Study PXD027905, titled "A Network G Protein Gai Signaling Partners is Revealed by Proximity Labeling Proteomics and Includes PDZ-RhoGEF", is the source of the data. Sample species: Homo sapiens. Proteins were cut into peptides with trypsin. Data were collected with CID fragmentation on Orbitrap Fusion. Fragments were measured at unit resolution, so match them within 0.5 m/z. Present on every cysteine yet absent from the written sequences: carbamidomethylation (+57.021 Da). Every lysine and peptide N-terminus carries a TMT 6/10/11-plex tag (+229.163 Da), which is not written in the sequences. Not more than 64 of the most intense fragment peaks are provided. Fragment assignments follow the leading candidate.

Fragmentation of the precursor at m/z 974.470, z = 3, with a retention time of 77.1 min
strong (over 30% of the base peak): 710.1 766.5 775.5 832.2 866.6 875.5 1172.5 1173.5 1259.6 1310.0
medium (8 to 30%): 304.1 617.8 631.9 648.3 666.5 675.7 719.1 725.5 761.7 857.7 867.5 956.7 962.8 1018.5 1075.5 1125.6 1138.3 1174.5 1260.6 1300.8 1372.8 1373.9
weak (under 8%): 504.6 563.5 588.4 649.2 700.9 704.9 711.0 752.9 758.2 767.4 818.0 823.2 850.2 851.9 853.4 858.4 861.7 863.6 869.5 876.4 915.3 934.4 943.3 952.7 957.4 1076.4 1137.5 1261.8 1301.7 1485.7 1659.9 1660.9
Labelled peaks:
304.1: y2
648.3: y6
850.2: y8
1018.5: y10
1075.5: y11
1172.5: y12
1259.6: y13
1372.8: y14
1485.7: y15
1659.9: y17
934.4: y19++
588.4: b3
725.5: b4
853.4: b5
1125.6: b8
563.5: b8++
631.9: b9++
675.7: b10++
719.1: b11++
775.5: b12++
832.2: b13++
875.5: b14++
952.7: b16++
1137.5: b20++
1310.0: b24++
666.5: b10-H2O++
866.6: b14-H2O++
1300.8: b24-H2O++
649.2: y6 isotope
1076.4: y11 isotope
1173.5: y12 isotope
1260.6: y13 isotope
1373.9: y14 isotope
1660.9: y17 isotope
Proposed peptide: NMLHQSNAHSSILSPGPASDASADER - firm
PTMs: only the fixed ones
Calculated mass: 2920.3936 Da
Explained intensity: 74%
Backbone bonds with an ion: 16 of 25
Protein: Amphoterin-induced protein 2 (AMIGO2, Q86SJ2)
Residues: 433-458
Protein's organism: Homo sapiens
Measured neutral mass: 2920.388 Da